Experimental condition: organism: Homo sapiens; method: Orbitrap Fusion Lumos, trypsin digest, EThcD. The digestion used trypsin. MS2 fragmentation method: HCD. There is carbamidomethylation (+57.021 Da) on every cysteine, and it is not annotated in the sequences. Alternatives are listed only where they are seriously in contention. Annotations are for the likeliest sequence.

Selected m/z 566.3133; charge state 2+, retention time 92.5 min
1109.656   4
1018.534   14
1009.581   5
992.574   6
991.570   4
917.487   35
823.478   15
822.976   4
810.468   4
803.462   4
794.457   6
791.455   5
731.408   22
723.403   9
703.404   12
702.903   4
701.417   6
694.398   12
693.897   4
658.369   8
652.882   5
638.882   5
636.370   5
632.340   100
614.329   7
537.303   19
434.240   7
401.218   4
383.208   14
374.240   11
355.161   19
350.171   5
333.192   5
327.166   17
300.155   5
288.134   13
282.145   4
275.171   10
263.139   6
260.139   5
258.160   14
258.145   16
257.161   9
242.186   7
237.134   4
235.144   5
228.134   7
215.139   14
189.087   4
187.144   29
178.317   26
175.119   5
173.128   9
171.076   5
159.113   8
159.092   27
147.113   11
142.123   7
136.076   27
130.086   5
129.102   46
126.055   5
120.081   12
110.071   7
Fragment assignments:
y1 +K 147.11
y2 +W 333.19
y3 +T 434.24
y5 +PT 632.34
y6 +V 731.41
y7 +W 917.49
y8 +T 1018.53
b2 +IT 215.14
b3 +W 401.22
y1-H2O 129.10
y1-NH3 130.09
y5-H2O 614.33
b3-H2O 383.21
a2 187.14
int PTT-H2O 282.15
int PTT 300.16
Imm-W 159.09
Candidate sequences: {"ITWVPTTWK": "high, 99%"}
Chemical formula: C56H82N12O13 | Calculated monoisotopic mass: 1130.6124 Da | Precursor error: -0.3 ppm | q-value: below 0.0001 | Order not fixed by the main ion series: P5-T6